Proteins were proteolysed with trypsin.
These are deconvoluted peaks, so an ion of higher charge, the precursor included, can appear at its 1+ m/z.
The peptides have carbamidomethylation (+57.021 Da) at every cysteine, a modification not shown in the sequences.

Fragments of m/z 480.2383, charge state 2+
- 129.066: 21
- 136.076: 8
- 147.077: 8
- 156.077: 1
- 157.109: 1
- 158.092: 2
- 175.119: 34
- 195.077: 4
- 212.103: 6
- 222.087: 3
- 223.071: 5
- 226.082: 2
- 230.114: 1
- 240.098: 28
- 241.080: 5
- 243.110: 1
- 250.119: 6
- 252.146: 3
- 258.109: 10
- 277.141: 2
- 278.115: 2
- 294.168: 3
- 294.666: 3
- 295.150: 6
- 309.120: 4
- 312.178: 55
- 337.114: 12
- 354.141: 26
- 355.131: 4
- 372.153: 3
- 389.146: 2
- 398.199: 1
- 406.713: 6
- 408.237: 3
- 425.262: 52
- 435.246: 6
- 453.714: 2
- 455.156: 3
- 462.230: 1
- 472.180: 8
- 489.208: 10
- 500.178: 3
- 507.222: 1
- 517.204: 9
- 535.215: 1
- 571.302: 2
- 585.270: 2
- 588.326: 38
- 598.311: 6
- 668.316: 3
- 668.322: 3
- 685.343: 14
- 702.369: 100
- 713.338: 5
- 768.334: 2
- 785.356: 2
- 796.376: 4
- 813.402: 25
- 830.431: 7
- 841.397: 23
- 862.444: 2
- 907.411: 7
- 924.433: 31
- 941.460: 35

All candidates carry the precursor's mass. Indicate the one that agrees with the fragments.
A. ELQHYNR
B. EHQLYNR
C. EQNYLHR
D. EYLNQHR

Option: C; peptide: EQNYLHR.

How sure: 0.99
Ions assigned:
136.076,imm Y
157.109,y1-H2O
158.092,y1-NH3
175.119,y1
230.114,a2
240.098,b2-H2O
241.080,b2-NH3
243.110,int. QN
250.119,int. NY-CO
258.109,b2
278.115,int. NY
294.168,y2-H2O
294.666,y4(2+)
295.150,y2-NH3
312.178,y2
354.141,b3-H2O
372.153,b3
408.237,y3-NH3
425.262,y3
507.222,a4
517.204,b4-H2O
535.215,b4
571.302,y4-NH3
588.326,y4
685.343,y5-NH3
702.369,y5
768.334,b6-NH3
785.356,b6
813.402,y6-NH3
830.431,y6